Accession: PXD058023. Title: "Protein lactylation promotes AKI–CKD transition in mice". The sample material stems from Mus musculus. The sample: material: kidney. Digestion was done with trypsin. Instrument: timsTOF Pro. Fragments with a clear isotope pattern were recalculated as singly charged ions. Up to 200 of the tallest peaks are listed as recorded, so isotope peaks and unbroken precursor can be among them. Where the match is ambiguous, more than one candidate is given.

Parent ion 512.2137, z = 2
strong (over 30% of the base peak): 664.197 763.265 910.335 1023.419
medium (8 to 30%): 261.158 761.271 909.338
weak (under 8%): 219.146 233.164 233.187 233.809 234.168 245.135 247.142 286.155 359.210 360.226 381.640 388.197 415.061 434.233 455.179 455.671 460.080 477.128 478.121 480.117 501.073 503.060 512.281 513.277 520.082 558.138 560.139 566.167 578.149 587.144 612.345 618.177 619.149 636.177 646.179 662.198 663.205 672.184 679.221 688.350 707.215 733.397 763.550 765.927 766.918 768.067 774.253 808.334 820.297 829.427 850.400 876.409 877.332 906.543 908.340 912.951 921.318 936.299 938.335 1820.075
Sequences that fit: no reliable match